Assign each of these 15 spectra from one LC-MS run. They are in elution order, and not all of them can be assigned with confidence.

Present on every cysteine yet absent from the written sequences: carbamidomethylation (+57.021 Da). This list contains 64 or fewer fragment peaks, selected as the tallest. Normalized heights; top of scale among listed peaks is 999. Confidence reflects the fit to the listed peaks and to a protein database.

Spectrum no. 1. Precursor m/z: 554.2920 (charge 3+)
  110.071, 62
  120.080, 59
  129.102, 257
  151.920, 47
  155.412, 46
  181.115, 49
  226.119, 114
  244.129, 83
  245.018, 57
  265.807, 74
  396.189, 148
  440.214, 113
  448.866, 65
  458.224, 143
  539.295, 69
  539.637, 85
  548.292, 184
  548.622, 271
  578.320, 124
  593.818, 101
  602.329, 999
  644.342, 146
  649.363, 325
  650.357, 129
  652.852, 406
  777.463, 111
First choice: (ac)-ADKTPGGSQKASSKTR, probability 0.80; alternatively ADK(ac)TPGGSQKASSKTR, probability 0.05
Protein match: U2 snRNP-associated SURP motif-containing protein (U2SURP, O15042)
Fragment ions for the leading candidate: 244.129 [int DK], 440.214 [b4-H2O], 458.224 [b4], 548.292 [prec-H2O(3+)], 548.622 [prec-NH3(3+)], 578.320 [y5], 593.818 [y12-NH3(2+)], 602.329 [y12(2+)], 644.342 [y13-NH3(2+)], 649.363 [y6], 652.852 [y13(2+)], 777.463 [y7]

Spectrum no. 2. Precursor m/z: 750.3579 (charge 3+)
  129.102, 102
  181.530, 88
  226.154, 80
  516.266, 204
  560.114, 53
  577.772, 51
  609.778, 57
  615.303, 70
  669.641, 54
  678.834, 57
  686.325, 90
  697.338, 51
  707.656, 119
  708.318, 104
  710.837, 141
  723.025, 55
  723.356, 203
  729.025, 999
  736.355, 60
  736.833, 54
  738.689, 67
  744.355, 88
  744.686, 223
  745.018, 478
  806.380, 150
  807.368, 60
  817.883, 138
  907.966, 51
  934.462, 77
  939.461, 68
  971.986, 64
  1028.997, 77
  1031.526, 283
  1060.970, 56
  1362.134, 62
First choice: KDENKVDGM(ox)NAPKGQTGNSSR, probability 0.90
Calculated mass: 2248.0502 Da | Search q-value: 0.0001 | Protein match: Eukaryotic translation initiation factor 4B (EIF4B, P23588)
Fragment ions: 516.266 [y10(2+)], 609.778 [b11(2+)], 615.303 [b5], 678.834 [y14-CH4SO(2+)], 707.656 [y20(3+)], 710.837 [y14(2+)], 729.025 [prec-CH4SO(3+)], 744.355 [prec-H2O(3+)], 744.686 [prec-NH3(3+)], 745.018 [prec-NH3(3+)+i], 806.380 [y8], 817.883 [y16(2+)], 934.462 [y9], 1031.526 [y10], 1060.970 [y20(2+)]

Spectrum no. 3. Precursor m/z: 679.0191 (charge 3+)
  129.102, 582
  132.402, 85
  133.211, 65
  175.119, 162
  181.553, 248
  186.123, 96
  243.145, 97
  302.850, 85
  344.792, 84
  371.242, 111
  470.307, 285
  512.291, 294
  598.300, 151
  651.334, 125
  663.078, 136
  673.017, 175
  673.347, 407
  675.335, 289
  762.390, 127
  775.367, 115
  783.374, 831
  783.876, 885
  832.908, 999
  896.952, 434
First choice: GGKKVSEHSGGRDLDSLHR, probability 0.90
Calculated mass: 2034.0355 Da | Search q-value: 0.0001 | Protein match: Thioredoxin domain-containing protein 5 (TXNDC5, Q8NBS9)
Fragment ions: 175.119 [y1], 186.123 [b4(2+)], 243.145 [b3], 371.242 [b4], 470.307 [b5], 512.291 [y4], 673.017 [prec-H2O(3+)], 673.347 [prec-NH3(3+)], 675.335 [y12(2+)], 783.374 [y14(2+)], 783.876 [y14(2+)+i], 832.908 [y15(2+)], 896.952 [y16(2+)]

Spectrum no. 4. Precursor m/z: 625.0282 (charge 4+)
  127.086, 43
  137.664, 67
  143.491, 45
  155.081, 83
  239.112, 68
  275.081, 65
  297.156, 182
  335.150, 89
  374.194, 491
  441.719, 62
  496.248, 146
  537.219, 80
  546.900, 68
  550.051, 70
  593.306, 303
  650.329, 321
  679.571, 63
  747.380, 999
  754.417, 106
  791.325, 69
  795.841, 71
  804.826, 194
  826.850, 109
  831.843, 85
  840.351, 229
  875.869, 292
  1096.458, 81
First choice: NCNLSHCPIAHSGCAAPGPASYR, probability 0.90
Calculated mass: 2496.0845 Da | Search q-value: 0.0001 | Protein match: Transcription cofactor vestigial-like protein 4 (VGLL4, Q14135)
Fragment ions: 127.086 [int PG-CO], 155.081 [int PG], 275.081 [b2], 297.156 [y5(2+)], 374.194 [y7(2+)], 496.248 [y4], 593.306 [y5], 650.329 [y6], 747.380 [y7], 804.826 [b14(2+)], 831.843 [b15-NH3(2+)], 840.351 [b15(2+)], 875.869 [b16(2+)], 1096.458 [b9]

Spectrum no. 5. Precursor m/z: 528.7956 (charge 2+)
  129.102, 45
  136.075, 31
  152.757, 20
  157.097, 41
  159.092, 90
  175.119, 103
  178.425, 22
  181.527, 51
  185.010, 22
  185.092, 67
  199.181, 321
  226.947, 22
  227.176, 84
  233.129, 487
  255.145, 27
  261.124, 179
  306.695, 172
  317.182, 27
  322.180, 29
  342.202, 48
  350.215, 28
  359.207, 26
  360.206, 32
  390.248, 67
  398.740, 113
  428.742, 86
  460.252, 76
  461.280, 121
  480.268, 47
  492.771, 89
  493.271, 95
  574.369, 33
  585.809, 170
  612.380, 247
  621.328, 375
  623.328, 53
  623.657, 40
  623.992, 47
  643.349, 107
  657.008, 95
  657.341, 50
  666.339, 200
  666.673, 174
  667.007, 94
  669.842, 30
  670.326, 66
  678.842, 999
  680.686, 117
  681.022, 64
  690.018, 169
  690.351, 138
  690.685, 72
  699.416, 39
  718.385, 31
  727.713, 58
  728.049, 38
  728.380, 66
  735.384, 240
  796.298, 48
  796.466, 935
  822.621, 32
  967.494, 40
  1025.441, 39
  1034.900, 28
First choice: unknown

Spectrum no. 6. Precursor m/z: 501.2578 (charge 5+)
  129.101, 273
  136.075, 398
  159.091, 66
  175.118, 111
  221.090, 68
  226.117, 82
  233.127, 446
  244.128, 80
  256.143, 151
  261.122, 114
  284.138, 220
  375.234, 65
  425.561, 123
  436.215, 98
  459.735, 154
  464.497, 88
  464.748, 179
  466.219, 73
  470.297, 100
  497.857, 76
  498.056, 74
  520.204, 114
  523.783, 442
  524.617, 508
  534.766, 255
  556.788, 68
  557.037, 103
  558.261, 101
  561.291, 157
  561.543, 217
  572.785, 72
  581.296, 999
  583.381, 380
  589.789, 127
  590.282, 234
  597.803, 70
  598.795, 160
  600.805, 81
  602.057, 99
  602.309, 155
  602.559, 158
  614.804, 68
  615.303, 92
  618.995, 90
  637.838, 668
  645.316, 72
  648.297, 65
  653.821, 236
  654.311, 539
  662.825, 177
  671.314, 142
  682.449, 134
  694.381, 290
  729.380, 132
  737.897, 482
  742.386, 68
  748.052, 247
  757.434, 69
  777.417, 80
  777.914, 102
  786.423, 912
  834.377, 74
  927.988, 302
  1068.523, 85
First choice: no confident match

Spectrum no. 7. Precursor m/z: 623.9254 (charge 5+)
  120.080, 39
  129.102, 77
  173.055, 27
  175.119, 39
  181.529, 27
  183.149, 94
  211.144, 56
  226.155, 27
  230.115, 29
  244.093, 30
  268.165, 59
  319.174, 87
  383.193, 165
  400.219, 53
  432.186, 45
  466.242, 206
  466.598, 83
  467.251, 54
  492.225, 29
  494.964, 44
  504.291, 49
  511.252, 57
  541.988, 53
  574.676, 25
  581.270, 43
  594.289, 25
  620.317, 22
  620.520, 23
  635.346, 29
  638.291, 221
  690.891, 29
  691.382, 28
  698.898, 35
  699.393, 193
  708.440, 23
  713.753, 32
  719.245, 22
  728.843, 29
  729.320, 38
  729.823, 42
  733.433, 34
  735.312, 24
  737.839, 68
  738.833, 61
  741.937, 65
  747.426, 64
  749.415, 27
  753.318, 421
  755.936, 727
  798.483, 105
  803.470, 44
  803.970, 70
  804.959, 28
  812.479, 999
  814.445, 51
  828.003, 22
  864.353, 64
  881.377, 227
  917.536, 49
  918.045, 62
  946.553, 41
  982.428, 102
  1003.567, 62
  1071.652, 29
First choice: no reliable match

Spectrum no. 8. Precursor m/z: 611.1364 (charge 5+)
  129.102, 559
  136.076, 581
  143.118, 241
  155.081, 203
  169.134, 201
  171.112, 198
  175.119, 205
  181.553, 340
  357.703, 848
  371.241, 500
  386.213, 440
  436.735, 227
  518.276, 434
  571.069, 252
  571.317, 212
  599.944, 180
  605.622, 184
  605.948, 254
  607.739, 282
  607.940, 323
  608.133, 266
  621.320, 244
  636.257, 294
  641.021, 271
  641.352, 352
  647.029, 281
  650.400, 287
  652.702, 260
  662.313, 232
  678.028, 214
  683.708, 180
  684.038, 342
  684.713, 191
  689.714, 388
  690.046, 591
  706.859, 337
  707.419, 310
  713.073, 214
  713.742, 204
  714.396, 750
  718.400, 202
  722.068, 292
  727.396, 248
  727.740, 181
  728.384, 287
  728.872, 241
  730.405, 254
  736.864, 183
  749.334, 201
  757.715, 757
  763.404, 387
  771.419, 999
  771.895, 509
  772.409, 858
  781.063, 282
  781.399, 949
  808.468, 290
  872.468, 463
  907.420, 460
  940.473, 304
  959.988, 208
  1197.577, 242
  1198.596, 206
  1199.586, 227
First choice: KPSAPKKGDSSAEELKLATQLTGPVM(ox)PVR, probability 0.90
Calculated mass: 3050.6434 Da | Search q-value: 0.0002 | Protein match: Large ribosomal subunit protein eL13 (RPL13, P26373)
Fragment ions: 175.119 [y1], 357.703 [y6(2+)], 371.241 [y3], 386.213 [y7(2+)], 436.735 [y8(2+)], 518.276 [y4], 607.739 [prec-NH3(5+)], 607.940 [prec-NH3(5+)+i], 647.029 [b19(3+)], 650.400 [y6-CH4SO], 689.714 [b20(3+)], 690.046 [b20(3+)+i], 706.859 [b14(2+)], 707.419 [y7-CH4SO], 714.396 [y6], 727.396 [b21(3+)], 763.404 [b15(2+)], 771.419 [y7], 772.409 [y22(3+)], 808.468 [y8-CH4SO], 872.468 [y8]

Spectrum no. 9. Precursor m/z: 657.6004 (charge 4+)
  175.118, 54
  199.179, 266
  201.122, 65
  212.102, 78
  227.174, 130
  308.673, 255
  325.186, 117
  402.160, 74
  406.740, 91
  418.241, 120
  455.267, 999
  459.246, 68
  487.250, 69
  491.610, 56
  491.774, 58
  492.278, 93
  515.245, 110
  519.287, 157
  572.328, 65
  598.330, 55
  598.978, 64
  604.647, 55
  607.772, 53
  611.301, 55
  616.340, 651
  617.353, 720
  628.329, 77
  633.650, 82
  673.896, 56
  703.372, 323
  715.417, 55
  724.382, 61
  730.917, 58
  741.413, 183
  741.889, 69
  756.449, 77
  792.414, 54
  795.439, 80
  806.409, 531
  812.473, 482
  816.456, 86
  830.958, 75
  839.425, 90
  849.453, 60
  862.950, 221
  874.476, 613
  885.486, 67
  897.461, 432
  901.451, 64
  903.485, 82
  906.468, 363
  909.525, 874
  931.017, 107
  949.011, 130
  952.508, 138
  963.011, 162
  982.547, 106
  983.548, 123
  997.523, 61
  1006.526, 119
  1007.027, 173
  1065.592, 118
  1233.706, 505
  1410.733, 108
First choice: APEPRVIDREGVYEISLSPTGVSR, probability 0.90
Calculated mass: 2626.3715 Da | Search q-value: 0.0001 | Protein match: Alpha-ketoglutarate-dependent dioxygenase alkB homolog 3 (ALKBH3, Q96Q83)
Fragment ions: 175.118 [y1], 308.673 [y6(2+)], 418.241 [y4], 519.287 [y5], 598.330 [y6-H2O], 604.647 [b16(3+)], 616.340 [y6], 703.372 [y7], 741.889 [b13(2+)], 806.409 [b14(2+)], 816.456 [y8], 862.950 [b15(2+)], 885.486 [y9-H2O], 897.461 [b16-H2O(2+)], 903.485 [y9], 906.468 [b16(2+)], 963.011 [b17(2+)], 997.523 [b18-H2O(2+)], 1006.526 [b18(2+)], 1007.027 [b18(2+)+i]
Looks chimeric with: APLTGHSCYPEALLHFR, 3+, precursor 657.00. Ions: 459.246 [y3], 572.328 [y4], 756.449 [y6], 982.547 [y8]

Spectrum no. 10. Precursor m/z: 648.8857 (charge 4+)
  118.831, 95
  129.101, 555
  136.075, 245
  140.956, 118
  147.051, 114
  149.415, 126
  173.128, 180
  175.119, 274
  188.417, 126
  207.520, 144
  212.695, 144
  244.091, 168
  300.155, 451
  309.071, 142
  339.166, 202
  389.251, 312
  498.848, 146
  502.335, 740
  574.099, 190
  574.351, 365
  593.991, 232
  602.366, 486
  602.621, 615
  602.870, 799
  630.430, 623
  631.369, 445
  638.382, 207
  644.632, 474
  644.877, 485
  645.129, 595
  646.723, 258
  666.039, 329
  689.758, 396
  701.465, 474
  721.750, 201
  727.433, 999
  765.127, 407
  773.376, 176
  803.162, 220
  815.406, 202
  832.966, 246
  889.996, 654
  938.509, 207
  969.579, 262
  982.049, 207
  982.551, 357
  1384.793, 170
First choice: unknown

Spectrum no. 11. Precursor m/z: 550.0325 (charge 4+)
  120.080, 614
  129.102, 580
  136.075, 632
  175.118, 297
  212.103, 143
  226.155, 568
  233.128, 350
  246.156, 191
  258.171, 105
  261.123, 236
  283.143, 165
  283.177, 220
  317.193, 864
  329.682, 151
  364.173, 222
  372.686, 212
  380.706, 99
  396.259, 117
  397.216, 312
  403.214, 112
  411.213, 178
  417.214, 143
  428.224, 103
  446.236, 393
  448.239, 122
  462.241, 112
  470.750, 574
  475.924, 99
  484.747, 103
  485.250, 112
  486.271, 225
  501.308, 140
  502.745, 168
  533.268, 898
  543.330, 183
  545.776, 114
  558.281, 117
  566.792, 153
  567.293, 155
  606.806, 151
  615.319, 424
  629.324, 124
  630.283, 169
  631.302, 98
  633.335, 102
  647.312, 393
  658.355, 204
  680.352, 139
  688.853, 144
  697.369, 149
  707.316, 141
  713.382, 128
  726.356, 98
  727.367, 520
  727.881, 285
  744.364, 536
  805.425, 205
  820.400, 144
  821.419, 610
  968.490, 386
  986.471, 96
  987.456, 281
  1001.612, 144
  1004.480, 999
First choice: PGKLFDYFPKPYPNSEAAR, probability 0.90
Calculated mass: 2196.1004 Da
Fragment ions: 120.080 [imm F], 136.075 [imm Y], 175.118 [y1], 212.103 [int PN], 226.155 [int PK], 233.128 [int PY-CO], 246.156 [y2], 261.123 [int PY], 283.177 [b3], 317.193 [y3], 329.682 [b6(2+)], 364.173 [y7-NH3(2+)], 372.686 [y7(2+)], 396.259 [b4], 411.213 [b7(2+)], 428.224 [y4-H2O], 446.236 [y4], 484.747 [b8(2+)], 485.250 [b12(3+)], 486.271 [int PKPY], 502.745 [y9(2+)], 533.268 [y5], 543.330 [b5], 545.776 [prec-NH3(4+)], 558.281 [y10-NH3(2+)], 566.792 [y10(2+)], 567.293 [y10(2+)+i], 606.806 [y11-NH3(2+)], 615.319 [y11(2+)], 630.283 [y6-NH3], 647.312 [y6], 658.355 [b6], 688.853 [y12(2+)], 697.369 [int PKPYPN], 726.356 [y7-H2O], 744.364 [y7], 821.419 [b7], 968.490 [b8], 986.471 [y9-H2O], 987.456 [y9-NH3], 1004.480 [y9]

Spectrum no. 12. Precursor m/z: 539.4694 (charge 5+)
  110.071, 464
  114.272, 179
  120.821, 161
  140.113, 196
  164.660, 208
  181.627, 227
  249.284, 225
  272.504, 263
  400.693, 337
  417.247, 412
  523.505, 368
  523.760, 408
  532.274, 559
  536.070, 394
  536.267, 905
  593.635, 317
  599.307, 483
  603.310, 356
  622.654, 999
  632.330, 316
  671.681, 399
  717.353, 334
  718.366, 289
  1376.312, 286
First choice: no peptide assigned

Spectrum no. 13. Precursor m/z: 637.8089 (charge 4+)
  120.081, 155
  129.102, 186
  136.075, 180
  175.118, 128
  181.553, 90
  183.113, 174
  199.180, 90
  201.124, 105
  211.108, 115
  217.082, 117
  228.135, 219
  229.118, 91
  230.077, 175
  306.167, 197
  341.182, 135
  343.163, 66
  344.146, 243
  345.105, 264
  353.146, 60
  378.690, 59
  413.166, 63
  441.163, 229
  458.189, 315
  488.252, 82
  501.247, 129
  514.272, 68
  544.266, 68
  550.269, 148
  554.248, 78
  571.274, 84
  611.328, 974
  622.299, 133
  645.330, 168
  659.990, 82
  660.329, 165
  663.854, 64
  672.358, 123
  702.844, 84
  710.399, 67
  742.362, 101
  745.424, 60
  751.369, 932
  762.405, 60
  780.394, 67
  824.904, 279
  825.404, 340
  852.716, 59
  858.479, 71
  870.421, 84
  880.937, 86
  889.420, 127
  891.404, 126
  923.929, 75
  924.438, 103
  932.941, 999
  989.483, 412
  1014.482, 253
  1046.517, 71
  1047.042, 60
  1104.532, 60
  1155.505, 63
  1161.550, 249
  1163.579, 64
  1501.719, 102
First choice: no reliable match

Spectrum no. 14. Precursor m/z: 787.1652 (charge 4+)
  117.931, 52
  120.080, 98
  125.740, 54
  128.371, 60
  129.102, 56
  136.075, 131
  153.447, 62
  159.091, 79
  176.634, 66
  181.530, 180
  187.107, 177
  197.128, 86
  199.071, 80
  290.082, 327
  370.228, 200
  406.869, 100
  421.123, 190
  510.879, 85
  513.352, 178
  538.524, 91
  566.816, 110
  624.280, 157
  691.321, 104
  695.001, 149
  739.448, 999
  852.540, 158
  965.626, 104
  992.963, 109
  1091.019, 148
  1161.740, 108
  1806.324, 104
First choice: CEMPELVQHKLDDIFEPVLIPEPKIR, probability 0.90
Calculated mass: 3144.6352 Da | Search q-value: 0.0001 | Protein match: Cytoskeleton-associated protein 5 (CKAP5, Q14008)
Fragment ions: 120.080 [imm F], 197.128 [int PV], 290.082 [b2], 370.228 [y6(2+)], 421.123 [b3], 513.352 [y4], 739.448 [y6], 852.540 [y7], 965.626 [y8], 992.963 [b16(2+)], 1091.019 [b18(2+)], 1161.740 [y10]

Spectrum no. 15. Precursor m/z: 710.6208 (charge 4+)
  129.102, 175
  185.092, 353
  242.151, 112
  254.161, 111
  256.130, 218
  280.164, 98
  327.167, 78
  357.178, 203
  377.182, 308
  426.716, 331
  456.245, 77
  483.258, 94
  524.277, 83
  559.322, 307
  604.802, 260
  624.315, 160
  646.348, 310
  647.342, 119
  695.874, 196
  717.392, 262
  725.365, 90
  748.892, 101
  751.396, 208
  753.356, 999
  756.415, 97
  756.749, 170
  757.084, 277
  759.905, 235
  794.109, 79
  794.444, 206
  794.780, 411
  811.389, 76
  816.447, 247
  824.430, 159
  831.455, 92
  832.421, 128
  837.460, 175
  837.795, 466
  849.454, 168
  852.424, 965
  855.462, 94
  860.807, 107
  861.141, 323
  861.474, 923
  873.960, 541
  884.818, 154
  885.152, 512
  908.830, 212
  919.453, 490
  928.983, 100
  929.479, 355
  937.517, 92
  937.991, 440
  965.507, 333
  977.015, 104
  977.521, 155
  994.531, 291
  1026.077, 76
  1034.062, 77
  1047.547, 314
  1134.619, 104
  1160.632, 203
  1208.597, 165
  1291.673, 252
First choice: no reliable match

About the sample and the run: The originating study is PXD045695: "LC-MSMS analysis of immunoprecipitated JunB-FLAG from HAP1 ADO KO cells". The sample derives from Homo sapiens. Flag-Trap immunoprecipitation of JUNB-FLAG, on-bead reduction (DTT), alkylation (chloroacetamide), overnight Arg-C digestion, C18 desalting; nanoLC (Ultimate 3000, EASY-spray) coupled to Orbitrap Eclipse, label-free DDA. Sample conditions: strain: HAP1; material: cells; genotype: ADO knockout, transfected with JUNB-FLAG plasmid; health: chronic myelogenous leukemia derived cell line; treatment: non-targeting control siRNA; dose: 25 nM siRNA; medium: IMDM; extract: JUNB-FLAG immunoprecipitation (Flag-Trap), Arg-C digest. Data were collected with HCD fragmentation on Orbitrap Eclipse.